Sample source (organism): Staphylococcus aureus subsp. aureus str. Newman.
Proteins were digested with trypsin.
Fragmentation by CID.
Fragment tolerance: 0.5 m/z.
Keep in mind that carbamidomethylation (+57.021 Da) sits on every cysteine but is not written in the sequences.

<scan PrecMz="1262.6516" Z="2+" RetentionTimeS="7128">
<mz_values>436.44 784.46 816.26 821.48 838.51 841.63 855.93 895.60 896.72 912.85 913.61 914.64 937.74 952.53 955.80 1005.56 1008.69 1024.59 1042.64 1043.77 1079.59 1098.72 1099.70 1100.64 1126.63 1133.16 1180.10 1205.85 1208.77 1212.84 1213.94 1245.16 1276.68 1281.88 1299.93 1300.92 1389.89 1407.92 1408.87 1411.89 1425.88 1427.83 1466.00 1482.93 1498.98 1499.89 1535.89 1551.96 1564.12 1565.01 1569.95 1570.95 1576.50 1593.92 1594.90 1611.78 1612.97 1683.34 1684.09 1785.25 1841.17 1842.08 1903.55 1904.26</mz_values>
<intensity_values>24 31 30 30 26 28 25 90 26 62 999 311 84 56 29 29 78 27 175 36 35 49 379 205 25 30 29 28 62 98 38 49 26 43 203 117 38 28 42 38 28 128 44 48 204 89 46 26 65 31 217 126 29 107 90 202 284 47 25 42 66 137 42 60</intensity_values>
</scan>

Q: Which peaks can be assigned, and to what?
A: y8 = 913.61 | y9 +E = 1042.64 | y10 +G = 1099.70 | y11 +I = 1212.84 | y12 +S = 1299.93 | y13 +Q = 1427.83 | y14 +A = 1498.98 | y15 +A = 1569.95 | y18 +GTI = 1841.17 | b10 = 955.80 | b15 = 1425.88 | b16 +G = 1482.93 | b17 +E = 1611.78 | y8-H2O = 895.60 | y9-H2O = 1024.59 | y12-H2O = 1281.88 | y15-H2O = 1551.96 | b10-H2O = 937.74 | b11-H2O = 1008.69 | b13-NH3 = 1208.77 | b15-H2O = 1407.92 | b15-NH3 = 1408.87 | b16-NH3 = 1466.00 | b17-H2O = 1593.92 | y8-H2O isotope = 896.72 | y8 isotope = 914.64 | y9 isotope = 1043.77 | y10 isotope = 1100.64 | y11 isotope = 1213.94 | y12 isotope = 1300.92 | y14 isotope = 1499.89 | y15 isotope = 1570.95

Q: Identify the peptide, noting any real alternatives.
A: VEVGEAVGTIAAQSIGEPGTQLTMR(+10.01)
Est. probability: 0.99

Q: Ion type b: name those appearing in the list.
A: b10, b15, b16 and b17.

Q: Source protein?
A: DNA-directed RNA polymerase subunit beta' (rpoC, P0C1T4), residues 917 to 941; the same sequence is also encoded elsewhere (other genes: 3).

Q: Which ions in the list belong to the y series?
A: y8, y9, y10, y11, y12, y13, y14, y15 and y18.

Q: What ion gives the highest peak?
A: Ion y8 is the peak at m/z 913.61: the last 8 residues (PGTQLTMR), charge 1+.